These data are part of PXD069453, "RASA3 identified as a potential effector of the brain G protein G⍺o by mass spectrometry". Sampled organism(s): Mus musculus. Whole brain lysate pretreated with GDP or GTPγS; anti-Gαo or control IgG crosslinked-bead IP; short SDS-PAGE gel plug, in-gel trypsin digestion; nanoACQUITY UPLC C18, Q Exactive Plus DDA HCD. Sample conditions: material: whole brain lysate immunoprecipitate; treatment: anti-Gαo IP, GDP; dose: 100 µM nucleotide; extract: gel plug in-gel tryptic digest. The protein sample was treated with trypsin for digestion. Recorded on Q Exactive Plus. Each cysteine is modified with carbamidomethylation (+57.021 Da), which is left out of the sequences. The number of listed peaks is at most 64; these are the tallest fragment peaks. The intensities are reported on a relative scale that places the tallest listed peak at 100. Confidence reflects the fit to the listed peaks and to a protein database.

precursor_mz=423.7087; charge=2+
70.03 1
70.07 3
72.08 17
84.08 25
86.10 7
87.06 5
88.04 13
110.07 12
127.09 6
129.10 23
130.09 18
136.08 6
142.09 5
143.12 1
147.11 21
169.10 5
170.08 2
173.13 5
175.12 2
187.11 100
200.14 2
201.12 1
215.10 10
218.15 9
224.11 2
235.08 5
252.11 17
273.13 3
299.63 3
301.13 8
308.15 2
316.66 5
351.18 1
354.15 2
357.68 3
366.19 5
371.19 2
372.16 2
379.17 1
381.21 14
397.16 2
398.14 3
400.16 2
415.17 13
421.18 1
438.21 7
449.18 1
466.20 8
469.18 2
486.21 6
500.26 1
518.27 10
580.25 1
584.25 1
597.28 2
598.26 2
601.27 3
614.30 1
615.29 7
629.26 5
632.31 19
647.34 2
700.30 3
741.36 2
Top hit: DVNHYAK
Certainty: very strong
Modified residues: none
Molecular formula: C37H55N11O12
Explained intensity: 85%
Source protein: Spectrin alpha chain, non-erythrocytic 1 (Sptan1, P16546)
Organism: Mus musculus
Measured neutral mass: 845.403 Da
Cleavage: one end was not made by the enzyme
Order not fixed by the main ion series: none
Peak labels: Imm-V at 72.08, Imm-K-NH3 at 84.08, Imm-N at 87.06, a(1) at 88.04, Imm-H at 110.07, y(1)-H2O at 129.10, y(1)-NH3 at 130.09, Imm-Y at 136.08, y(1) at 147.11, a(2) at 187.11, y(2)-H2O at 200.14, y(2)-NH3 at 201.12, b(2) at 215.10, y(2) at 218.15, internal-NH-CO at 224.11, internal-NH at 252.11, internal-HY-CO at 273.13, internal-HY at 301.13, y(5)-NH3^2 at 308.15, y(5)^2 at 316.66, internal-VNH at 351.18, y(6)-NH3^2 at 357.68, y(6)^2 at 366.19, internal-HYA at 372.16, y(3) at 381.21, internal-NHY at 415.17, a(4) at 438.21, b(4)-NH3 at 449.18, b(4) at 466.20, internal-NHYA at 486.21, y(4)-H2O at 500.26, y(4) at 518.27, a(5) at 601.27, y(5)-NH3 at 615.29, b(5) at 629.26, y(5) at 632.31, b(6) at 700.30